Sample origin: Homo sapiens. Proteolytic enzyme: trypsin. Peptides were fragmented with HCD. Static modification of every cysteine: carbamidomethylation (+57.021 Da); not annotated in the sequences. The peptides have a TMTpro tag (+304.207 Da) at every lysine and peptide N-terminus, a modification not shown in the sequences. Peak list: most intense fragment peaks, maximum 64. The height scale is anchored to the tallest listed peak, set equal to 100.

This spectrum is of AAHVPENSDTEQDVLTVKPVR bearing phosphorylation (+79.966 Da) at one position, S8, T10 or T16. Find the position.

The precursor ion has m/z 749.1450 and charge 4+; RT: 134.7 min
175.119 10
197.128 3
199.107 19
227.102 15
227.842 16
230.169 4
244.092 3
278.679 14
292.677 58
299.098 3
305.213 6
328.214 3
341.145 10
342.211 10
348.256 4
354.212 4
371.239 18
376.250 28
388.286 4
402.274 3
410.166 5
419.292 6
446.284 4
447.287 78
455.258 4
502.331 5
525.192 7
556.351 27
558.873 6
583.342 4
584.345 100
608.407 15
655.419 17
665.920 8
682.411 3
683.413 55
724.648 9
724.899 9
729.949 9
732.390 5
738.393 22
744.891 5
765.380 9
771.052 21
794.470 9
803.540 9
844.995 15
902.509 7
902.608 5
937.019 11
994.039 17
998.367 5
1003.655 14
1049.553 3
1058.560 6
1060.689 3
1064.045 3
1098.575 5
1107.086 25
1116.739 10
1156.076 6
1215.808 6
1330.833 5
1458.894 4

Assigned site S8: AAHVPENS[+79.9663]DTEQDVLTVKPVR. The signal assigned to y12++ at 844.995 and y13++ at 902.509 is compatible with S8 and not with T10. Localization to S8 is in line with y8++ at 608.407, y12++ at 844.995 and y6 at 1003.655; localization to T16 is not.

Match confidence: 98%
Interpreted peaks: 584.345 = b3 | 447.287 = b2 | 292.677 = b3++ | 683.413 = b4 | 376.250 = b1 | 556.351 = a3 | 1107.086 = y17-H3PO4++ | 771.052 = y17+++ | 199.107 = int(PE-CO) | 371.239 = y3 | 994.039 = y15-H3PO4++ | 655.419 = a4 | 844.995 = y12++ | 227.102 = int(PE) | 608.407 = y8++ | 1003.655 = y6 | 937.019 = y14-H3PO4++ | 175.119 = y1 | 342.211 = b4++ | 1116.739 = y7 | 341.145 = int(PEN) | 724.899 = parent-H3PO4++++ M+1 | 803.540 = y4 | 724.648 = parent-H3PO4++++ | 794.470 = y11++ | 729.949 = y10++ | 665.920 = y9++ | 902.509 = y13++ | 1215.808 = y8 | 1058.560 = y16-H3PO4++ | 558.873 = y7++ | 305.213 = whole tag | 1156.076 = y17++ | 419.292 = a2 | 902.608 = y5 | 502.331 = y6++ | 1330.833 = y9 | 744.891 = parent-NH3++++ | 348.256 = a1 | 354.212 = y3-NH3 | 455.258 = b6++ | 1458.894 = y10 | 197.128 = int(VP) | 244.092 = int(EN) | 402.274 = y4++